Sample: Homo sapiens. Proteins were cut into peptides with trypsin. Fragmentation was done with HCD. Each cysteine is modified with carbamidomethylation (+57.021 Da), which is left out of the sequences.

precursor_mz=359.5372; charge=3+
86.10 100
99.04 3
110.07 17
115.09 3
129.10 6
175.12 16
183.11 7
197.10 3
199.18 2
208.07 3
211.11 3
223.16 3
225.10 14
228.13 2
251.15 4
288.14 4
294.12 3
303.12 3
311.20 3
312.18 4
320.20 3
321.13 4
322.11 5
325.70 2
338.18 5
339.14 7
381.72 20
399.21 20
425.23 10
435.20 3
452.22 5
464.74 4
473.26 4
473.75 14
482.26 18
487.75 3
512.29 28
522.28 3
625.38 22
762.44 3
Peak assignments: y1 = 175.12, y2 = 312.18, y3 = 399.21, y4 = 512.29, y5 = 625.38, y6 = 762.44, y6++ = 381.72, y7++ = 425.23, y8++ = 482.26, b2 = 228.13, b4 = 452.22, y8-H2O++ = 473.26, y8-NH3++ = 473.75, b2-NH3 = 211.11, b4-NH3 = 435.20, internal SH-CO = 197.10, internal HL-CO = 223.16, internal SH = 225.10, internal HL = 251.15, internal NSH-H2O = 321.13, internal SHL = 338.18, internal NSH = 339.14, Imm-L/I = 86.10, Imm-H = 110.07
Plausible peptides:
#1 LNSHLLSHR 0.99
Modifications: none
Precursor mass error: +1.0 ppm
Explained intensity: 86%
Bond coverage: 8 of 8
From protein: Zinc finger protein 496 (ZNF496, Q96IT1)
Residues: 474-482
Observed mass: 1075.590 Da
Stretches of unproven order: none